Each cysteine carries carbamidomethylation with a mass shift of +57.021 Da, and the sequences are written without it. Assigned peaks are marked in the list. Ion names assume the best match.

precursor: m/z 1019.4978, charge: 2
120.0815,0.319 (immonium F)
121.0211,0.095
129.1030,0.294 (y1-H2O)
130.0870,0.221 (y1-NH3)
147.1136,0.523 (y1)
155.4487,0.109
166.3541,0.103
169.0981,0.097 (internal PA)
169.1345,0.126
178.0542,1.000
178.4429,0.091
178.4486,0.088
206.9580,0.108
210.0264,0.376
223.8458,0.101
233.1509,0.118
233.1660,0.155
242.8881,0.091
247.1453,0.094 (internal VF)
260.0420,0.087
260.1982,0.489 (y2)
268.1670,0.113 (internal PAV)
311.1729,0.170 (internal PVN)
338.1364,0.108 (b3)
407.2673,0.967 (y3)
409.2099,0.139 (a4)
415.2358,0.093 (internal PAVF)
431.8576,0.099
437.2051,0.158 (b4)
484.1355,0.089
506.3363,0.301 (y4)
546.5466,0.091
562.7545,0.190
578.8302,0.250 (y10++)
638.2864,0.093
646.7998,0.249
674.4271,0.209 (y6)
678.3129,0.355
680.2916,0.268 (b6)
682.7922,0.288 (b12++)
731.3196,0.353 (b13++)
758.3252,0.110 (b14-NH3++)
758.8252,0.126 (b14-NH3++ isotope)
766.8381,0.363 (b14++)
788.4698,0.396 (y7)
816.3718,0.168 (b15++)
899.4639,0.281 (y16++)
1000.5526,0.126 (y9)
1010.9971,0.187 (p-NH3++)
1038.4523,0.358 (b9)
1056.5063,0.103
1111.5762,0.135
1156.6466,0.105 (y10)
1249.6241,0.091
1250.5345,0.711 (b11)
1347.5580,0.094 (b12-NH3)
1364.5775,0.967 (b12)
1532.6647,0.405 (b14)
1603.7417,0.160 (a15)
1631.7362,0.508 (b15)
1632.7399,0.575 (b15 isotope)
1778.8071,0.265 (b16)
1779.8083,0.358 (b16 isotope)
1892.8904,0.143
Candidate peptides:
1) (-17.03)-QEPVNESDRPDNPAVFIK	99%
PTMs: cyclisation to pyroglutamate on the N-terminus
Calculated mass: 2036.9803 Da
Matched intensity: 73%
From protein: Similar to ResB-like c-type cytochrome synthesis protein (resB, Q1PZJ2)
Organism: Kuenenia stuttgartiensis
Order not shown by the fragments: Q1-E2, N5-E6, S7-D8, P10-D11

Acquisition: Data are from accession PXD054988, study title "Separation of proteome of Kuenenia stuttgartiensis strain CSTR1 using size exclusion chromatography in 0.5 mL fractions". Taxonomy: Candidatus Kuenenia stuttgartensis. Recorded for this sample: run type: fraction series; strain: CSTR1; material: cell extract; extract: size exclusion fraction F3 (0.5 mL); fraction: F3. The sample was digested using trypsin. Instrument: Orbitrap Fusion (fragmentation by HCD).